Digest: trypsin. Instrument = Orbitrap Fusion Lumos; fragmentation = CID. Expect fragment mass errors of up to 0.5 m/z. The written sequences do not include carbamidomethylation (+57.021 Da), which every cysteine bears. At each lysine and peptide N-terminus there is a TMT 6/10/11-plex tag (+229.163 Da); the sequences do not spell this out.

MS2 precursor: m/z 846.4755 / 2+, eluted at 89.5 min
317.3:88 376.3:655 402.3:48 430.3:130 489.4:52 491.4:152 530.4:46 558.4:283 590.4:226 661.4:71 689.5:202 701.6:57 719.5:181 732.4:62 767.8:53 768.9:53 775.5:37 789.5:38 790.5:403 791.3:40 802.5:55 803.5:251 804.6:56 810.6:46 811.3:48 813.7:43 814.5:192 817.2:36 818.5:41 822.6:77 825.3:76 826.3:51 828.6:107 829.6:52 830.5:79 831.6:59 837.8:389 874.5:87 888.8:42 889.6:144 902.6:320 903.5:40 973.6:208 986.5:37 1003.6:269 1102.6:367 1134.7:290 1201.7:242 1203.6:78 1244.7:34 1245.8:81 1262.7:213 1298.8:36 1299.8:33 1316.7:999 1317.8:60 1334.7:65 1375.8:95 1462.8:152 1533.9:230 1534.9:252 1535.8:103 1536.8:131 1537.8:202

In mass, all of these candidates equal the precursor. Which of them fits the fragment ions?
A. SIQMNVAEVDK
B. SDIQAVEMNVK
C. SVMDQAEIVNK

Answer: A

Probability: 99%
Peak labels: 1316.7 b10+, 376.3 y1+, 790.5 y5+, 837.8 prec-H2O++, 1102.6 b8+, 902.6 b6+, 1134.7 y8+, 558.4 b3+, 1003.6 y7+, 803.5 b5+, 1201.7 b9+, 590.4 y3+, 1262.7 y9+, 973.6 b7+, 689.5 b4+, 719.5 y4+, 491.4 y2+, 889.6 y6+, 430.3 b2+, 1375.8 y10+, 317.3 b1+, 874.5 a6+, 1245.8 y9-NH3+, 661.4 a4+, 1317.8 b10+ isotope, 804.6 b5+ isotope, 402.3 a2+, 530.4 a3+, 903.5 b6+ isotope, 775.5 a5+, 986.5 y7-NH3+, 1298.8 b10-H2O+, 1244.7 y9-H2O+